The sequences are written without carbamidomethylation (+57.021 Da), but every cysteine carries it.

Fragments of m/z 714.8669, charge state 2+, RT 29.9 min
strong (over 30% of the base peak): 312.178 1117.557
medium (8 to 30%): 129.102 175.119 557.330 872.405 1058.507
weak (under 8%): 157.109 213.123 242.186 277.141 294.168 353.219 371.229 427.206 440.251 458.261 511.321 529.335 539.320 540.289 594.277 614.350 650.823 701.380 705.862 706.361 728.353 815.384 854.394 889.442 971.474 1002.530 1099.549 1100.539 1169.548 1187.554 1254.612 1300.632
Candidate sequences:
1. KLESVGSGMLDHR (confidence 99%)
Chemical formula: C59H101N19O20S; Calculated monoisotopic mass: 1427.7191 Da; Mass error: +0.1 ppm; Bonds covered: 11 of 12; From protein: Amyloid-beta A4 precursor protein-binding family A member 2 (APBA2, Q99767); Measured neutral mass: 1427.719 Da; Order not fixed by the main ion series: G8-M9
Peak labels: 157.109: y1-H2O, 175.119: y1, 242.186: b2, 294.168: y2-H2O, 312.178: y2, 353.219: b3-H2O, 371.229: b3, 427.206: y3, 440.251: b4-H2O, 458.261: b4, 529.335: a5, 539.320: b5-H2O, 540.289: y4, 557.330: b5, 594.277: y11 2+, 614.350: b6, 650.823: y12 2+, 701.380: b7, 705.862: p-H2O 2+, 706.361: p-NH3 2+, 728.353: y6, 815.384: y7, 854.394: y8-H2O, 872.405: y8, 889.442: b9, 971.474: y9, 1002.530: b10, 1058.507: y10, 1099.549: b11-H2O, 1100.539: b11-NH3, 1117.557: b11, 1169.548: y11-H2O, 1187.554: y11, 1254.612: b12, 1300.632: y12

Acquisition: The sample is from Homo sapiens. Enzyme: trypsin. The technique used to fragment the peptides was HCD.